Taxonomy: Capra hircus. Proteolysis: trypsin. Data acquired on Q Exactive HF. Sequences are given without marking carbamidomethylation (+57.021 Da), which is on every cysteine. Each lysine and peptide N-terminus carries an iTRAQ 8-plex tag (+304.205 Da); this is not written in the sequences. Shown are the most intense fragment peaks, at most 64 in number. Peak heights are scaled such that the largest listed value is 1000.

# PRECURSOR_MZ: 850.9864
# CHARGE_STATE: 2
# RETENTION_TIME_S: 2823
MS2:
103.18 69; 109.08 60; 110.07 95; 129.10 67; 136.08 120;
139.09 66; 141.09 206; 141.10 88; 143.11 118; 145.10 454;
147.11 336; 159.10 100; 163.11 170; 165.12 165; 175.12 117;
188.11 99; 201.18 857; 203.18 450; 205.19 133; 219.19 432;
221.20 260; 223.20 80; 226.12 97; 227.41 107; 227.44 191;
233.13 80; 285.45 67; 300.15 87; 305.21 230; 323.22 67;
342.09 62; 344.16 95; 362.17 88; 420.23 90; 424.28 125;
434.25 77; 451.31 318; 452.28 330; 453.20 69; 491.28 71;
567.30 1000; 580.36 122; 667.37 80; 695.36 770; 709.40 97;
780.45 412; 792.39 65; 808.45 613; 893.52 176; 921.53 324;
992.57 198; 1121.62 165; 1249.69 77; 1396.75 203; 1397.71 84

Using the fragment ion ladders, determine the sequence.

The precursor at m/z 850.9864, charge 2+, has a neutral mass of 1699.958 Da.

We read the y series from the C-terminus, starting from water plus a proton (19.018):
y1 451.31: +432.29 = K(+304.21)
y2 580.36: +129.05 = E
y3 709.40: +129.04 = E
y5 893.52: +184.12 = a gap that fits A + L/I (order open)
y? 1249.69: +356.17 = an unassigned stretch
What is left from the last y ion to MH+: 451.28 = F with the terminal +304.21

b series, reading in from the N-terminus, initial value a proton (1.007):
b1 452.28: +451.27 = F with the terminal +304.21
b2 567.30: +115.02 = D
b3 695.36: +128.06 = Q
b4 808.45: +113.09 = L/I
b5 921.53: +113.08 = L/I
b6 992.57: +71.04 = A
b7 1121.62: +129.05 = E
From the final b ion to the whole peptide (MH+ minus water): 561.33 = a gap that fits E + K(+304.21) (order open)

Assigned peptide FDQLLAEEK, theoretical mass 1699.961 Da. The masses do not tell L from I, so that choice is not read from the ladders.

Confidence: 99%
Peak assignments:
451.31  y1
580.36  y2
709.40  y3
893.52  y5
1249.69  y8
452.28  b1
567.30  b2
695.36  b3
808.45  b4
921.53  b5
992.57  b6
1121.62  b7
424.28  a1
667.37  a3
780.45  a4
305.21  cleaved tag